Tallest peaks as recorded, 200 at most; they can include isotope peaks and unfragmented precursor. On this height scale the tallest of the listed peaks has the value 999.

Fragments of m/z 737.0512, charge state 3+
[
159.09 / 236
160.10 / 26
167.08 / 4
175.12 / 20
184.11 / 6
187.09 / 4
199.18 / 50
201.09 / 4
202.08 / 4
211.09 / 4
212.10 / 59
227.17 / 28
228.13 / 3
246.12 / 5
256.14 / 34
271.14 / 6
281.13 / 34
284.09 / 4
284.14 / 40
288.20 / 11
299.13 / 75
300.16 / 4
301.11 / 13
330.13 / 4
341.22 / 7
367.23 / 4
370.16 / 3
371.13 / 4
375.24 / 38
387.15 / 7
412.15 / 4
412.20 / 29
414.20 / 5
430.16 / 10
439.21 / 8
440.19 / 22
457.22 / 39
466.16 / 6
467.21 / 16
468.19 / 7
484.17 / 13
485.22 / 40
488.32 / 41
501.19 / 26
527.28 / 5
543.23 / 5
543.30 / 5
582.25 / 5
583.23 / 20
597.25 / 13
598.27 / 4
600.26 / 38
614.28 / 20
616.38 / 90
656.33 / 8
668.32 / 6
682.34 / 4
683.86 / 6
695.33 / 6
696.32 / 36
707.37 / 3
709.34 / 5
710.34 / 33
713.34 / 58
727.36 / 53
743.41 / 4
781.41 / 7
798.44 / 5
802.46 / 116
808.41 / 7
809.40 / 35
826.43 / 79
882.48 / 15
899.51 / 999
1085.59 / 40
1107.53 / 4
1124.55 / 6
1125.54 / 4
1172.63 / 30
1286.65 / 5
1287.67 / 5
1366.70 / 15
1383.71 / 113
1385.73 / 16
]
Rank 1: IINGEEAVPNSWPWQLSLR (0.99)
Molecular formula: C101H153N27O29
Intensity explained: 85%
Backbone bonds with an ion: 16 of 18
Measured neutral mass: 2208.132 Da
Matched peaks:
159.09 → immonium W
160.10 → immonium W M+1
175.12 → y1
184.11 → internal-PN-CO
199.18 → a2
201.09 → internal-EA
202.08 → internal-NS
212.10 → internal-PN
227.17 → b2
228.13 → internal-IN
256.14 → internal-WP-CO
281.13 → internal-PNS-H2O
284.14 → internal-WP
288.20 → y2
299.13 → internal-PNS
300.16 → internal-EAV
301.11 → internal-NGE
330.13 → internal-EEA
341.22 → b3
375.24 → y3
387.15 → internal-GEEA
412.20 → internal-PWQ
414.20 → internal-INGE
430.16 → internal-NGEE
485.22 → internal-PNSW
488.32 → y4
527.28 → b5
616.38 → y5
656.33 → b6
710.34 → b7-NH3
727.36 → b7
798.44 → a8
802.46 → y6
808.41 → b8-H2O
809.40 → b8-NH3
826.43 → b8
882.48 → y7-NH3
899.51 → y7
1085.59 → y8
1107.53 → b11-NH3
1124.55 → b11
1172.63 → y9
1286.65 → y10
1287.67 → y10 M+1
1366.70 → y11-NH3
1383.71 → y11

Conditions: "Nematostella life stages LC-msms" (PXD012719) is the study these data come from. Sample species: Nematostella vectensis. Cleaved with trypsin. The spectra were recorded on Q Exactive. Where isotope peaks gave a fragment's charge, it was converted to its singly charged m/z.